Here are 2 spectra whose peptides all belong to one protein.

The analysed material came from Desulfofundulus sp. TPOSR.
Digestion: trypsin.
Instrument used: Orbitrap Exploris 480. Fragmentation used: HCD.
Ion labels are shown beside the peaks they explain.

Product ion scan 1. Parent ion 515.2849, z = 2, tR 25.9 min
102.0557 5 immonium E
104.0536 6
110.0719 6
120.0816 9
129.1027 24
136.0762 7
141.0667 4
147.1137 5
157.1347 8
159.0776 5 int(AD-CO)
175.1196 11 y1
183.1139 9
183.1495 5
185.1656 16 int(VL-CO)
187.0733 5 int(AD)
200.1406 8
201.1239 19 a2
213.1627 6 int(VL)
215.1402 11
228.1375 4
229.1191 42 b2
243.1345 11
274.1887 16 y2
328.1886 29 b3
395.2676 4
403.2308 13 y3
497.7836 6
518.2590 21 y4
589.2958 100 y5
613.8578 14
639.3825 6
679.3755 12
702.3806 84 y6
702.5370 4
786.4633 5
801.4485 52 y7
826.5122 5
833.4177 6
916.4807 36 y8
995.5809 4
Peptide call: LDVLADEVR (prob. 99%)

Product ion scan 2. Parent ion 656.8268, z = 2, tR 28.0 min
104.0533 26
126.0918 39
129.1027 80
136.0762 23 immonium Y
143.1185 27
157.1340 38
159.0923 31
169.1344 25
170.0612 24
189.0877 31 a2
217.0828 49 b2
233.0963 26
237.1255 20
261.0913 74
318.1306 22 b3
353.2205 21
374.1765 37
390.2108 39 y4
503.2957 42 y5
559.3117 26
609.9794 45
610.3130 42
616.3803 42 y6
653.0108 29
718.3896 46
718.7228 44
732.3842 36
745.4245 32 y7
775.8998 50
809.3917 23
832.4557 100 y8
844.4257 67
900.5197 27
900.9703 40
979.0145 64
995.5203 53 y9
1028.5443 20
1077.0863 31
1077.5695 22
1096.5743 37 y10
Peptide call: SETYSELLSAGR (prob. 99%)

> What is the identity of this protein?
Transcription-repair-coupling factor (mfd, A0A1M6CV86, Desulfofundulus thermosubterraneus).

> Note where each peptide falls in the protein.
SETYSELLSAGR (330-341), LDVLADEVR (398-406).

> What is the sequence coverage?
Covered residues: 21/1179 (2%).